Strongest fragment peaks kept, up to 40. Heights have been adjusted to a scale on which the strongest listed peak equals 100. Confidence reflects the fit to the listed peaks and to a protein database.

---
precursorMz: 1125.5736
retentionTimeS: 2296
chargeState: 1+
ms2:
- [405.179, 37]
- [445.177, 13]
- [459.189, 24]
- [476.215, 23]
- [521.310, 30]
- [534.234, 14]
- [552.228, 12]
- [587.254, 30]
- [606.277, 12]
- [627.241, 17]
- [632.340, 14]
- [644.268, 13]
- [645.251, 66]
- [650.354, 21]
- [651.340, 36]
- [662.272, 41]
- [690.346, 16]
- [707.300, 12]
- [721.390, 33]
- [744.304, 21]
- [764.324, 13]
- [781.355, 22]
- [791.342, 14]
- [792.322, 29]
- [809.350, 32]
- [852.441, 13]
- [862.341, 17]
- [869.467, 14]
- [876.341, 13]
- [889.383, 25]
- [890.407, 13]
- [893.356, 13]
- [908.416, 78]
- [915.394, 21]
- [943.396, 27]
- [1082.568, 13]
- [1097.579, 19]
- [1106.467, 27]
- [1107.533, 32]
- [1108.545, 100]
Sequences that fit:
* QEFAEGFVKA: 99%
Mods: none; Formula: C52H76N12O16; Precursor error: +14.3 ppm; Matched intensity: 55%; Cleavages seen: 5 of 9; Protein match: Transcription factor JunD (JUND, P17535); Measured neutral mass: 1124.566 Da; Stretches of unproven order: Q1-F3, G6-F7, K9-A10
Fragment assignments:
m/z 1108.545: precursor-NH3+
m/z 908.416: b8+
m/z 645.251: b6-NH3+
m/z 405.179: b3+
m/z 721.390: y7+
m/z 809.350: b7+
m/z 521.310: y5+
m/z 587.254: b5-H2O+
m/z 792.322: b7-NH3+
m/z 476.215: b4+
m/z 781.355: a7+
m/z 650.354: y6+
m/z 632.340: y6-H2O+
m/z 791.342: b7-H2O+
m/z 890.407: b8-H2O+
m/z 644.268: b6-H2O+

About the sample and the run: Taxonomy: Homo sapiens. Islets lysed by bead beating in IGEPAL buffer; HLA-I complexes immunoprecipitated with W6/32 beads, peptides acid-eluted, 5 kDa filtered, C18 cleaned; nanoElute Aurora C18 60 min gradient on timsTOF SCP, DDA-PASEF. Recorded for this sample: material: pancreatic islets; clinical group: non-diabetic donor; treatment: none (untreated); extract: HLA class I-bound peptides (W6/32 immunoprecipitation). The peptides under study were measured in the absence of a protease digestion step. Instrument for these spectra: timsTOF SCP.